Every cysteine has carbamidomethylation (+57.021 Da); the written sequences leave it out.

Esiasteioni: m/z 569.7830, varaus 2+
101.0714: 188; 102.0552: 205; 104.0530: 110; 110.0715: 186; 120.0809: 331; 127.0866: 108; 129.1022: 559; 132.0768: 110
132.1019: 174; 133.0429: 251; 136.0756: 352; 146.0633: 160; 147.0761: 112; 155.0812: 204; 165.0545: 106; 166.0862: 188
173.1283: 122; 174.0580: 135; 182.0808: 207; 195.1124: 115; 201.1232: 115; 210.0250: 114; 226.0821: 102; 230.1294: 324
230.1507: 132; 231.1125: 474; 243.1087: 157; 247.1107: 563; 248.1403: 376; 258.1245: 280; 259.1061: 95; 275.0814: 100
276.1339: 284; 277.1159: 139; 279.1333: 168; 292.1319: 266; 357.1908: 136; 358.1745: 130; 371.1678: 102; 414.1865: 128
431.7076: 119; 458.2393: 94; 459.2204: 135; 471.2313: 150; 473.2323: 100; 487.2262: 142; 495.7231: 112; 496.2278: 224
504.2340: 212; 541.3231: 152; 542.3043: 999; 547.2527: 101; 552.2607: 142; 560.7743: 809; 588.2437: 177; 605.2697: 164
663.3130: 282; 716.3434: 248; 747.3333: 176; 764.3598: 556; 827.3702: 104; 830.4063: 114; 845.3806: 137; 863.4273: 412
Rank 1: QFVTKENCL (firm)
Mods: only the fixed ones
Elemental formula: C49H79N13O16S
Explained intensity: 41%
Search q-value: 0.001
Protein match: Dynamin-1 (DNM1, Q05193)
Protein positions: 162-170
Species: Homo sapiens
Neutral mass: 1137.551 Da
Order not fixed by the main ion series: Q1-F2, K5-N7
Fragment ions: y1 +L at 132.1019 | y2 +C at 292.1319 | y5 +KEN at 663.3130 | y6 +T at 764.3598 | y7 +V at 863.4273 | b2 +QF at 276.1339 | b8^2 at 504.2340 | y6-NH3 at 747.3333 | b2-H2O at 258.1245 | b2-NH3 at 259.1061 | b3-H2O at 357.1908 | b3-NH3 at 358.1745 | b4-H2O at 458.2393 | b4-NH3 at 459.2204 | b7-NH3 at 830.4063 | b8-NH3^2 at 495.7231 | a1 at 101.0714 | a2 at 248.1403 | prec-H2O^2 at 560.7743 | TKEN internal at 473.2323 | imm E at 102.0552 | imm F at 120.0809 | imm C(cam) at 133.0429

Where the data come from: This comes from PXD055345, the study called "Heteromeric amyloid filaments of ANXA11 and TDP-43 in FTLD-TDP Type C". Organism of origin: Homo sapiens. Recorded for this sample: material: prefrontal cortex, sarkosyl-insoluble filament extract; clinical group: FTLD-TDP type C; extract: sarkosyl-insoluble, chymotrypsin digest; fraction: 1. Peptides were produced with chymotrypsin as the protease. Tandem mass spectra were obtained on Q Exactive Plus by means of HCD fragmentation.